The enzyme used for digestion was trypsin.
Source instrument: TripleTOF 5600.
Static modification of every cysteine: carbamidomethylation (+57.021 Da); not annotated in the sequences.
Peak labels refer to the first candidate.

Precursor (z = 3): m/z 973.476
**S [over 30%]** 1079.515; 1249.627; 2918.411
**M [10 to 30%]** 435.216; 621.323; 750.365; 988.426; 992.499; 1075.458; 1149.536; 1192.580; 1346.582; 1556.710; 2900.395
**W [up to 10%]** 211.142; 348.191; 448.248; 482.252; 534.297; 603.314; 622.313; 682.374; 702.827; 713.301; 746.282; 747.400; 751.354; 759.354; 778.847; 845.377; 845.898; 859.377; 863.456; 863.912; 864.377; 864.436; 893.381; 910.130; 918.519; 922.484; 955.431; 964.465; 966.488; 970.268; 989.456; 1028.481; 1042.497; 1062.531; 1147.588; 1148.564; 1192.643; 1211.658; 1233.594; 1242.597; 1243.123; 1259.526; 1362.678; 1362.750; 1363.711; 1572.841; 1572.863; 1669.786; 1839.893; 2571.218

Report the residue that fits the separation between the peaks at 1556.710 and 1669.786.
Peak-to-peak difference 113.076; matches leucine or isoleucine (L/I), residue mass 113.084.

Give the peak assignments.
2918.41: p, 1249.63: y(12), 1079.52: y(10), 1346.58: b(13), 1075.46: b(10), 435.22: y(4), 621.32: y(6), 992.50: y(9), 988.43: b(9), 750.37: y(7), 1149.54: b(22)^2, 1556.71: b(15), 1669.79: b(16), 1839.89: b(18), 348.19: y(3), 1572.84: y(15), 863.46: y(8), 863.91: b(17)^2, 778.85: b(15)^2, 922.48: y(18)^2, 1259.53: b(12), 1028.48: b(20)^2, 1233.59: b(24)-18^2, 2571.22: b(25), 859.38: b(8), 1242.60: b(24)^2, 534.30: y(5), 746.28: b(7), 603.31: y(6)-18, 713.30: b(14)-18^2, 211.14: internal PL

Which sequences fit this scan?
DNSEDGKLESPSSPLIGLSEIESVSSNK, high, 99%

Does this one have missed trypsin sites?
1 missed, following K7.

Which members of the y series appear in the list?
y3, y4, y5, y6, y7, y8, y9, y10, y12, y15 and y18.